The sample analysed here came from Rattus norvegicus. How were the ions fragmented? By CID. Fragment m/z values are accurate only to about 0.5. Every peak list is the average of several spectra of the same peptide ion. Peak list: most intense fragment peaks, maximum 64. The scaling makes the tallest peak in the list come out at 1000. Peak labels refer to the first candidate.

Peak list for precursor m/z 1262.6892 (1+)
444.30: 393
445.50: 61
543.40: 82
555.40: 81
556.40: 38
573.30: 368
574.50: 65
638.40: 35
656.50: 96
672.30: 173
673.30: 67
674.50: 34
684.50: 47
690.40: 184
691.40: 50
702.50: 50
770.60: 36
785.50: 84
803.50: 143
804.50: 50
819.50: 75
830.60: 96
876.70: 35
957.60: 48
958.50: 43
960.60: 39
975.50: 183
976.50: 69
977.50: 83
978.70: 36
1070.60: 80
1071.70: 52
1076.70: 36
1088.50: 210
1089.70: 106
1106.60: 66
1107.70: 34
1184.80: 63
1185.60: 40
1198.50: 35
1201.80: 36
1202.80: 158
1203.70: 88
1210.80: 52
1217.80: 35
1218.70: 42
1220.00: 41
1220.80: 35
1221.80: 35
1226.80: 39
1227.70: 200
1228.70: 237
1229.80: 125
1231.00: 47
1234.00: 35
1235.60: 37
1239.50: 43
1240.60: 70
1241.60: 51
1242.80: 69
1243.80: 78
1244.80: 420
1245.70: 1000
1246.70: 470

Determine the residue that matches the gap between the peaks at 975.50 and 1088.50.
They sit 113.00 apart, and that matches leucine or isoleucine (L/I) (residue mass 113.08).

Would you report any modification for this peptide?
No modification to report.

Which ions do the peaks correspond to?
1245.70 = precursor-NH3, 1244.80 = precursor-H2O, 444.30 = y4, 573.30 = y5, 1088.50 = b9, 690.40 = b5, 975.50 = b8, 672.30 = b5-H2O, 1089.70 = b9 isotope, 830.60 = y7, 977.50 = y8, 555.40 = y5-H2O, 1070.60 = b9-H2O, 976.50 = b8 isotope, 673.30 = b5-H2O isotope, 1071.70 = b9-H2O isotope, 691.40 = b5 isotope, 556.40 = y5-H2O isotope

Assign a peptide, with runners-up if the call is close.
WVFKEEGVLR
Confidence: 99%

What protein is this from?
Dolichyl-diphosphooligosaccharide--protein glycosyltransferase 48 kDa subunit (Ddost, Q641Y0), residues 283 to 292.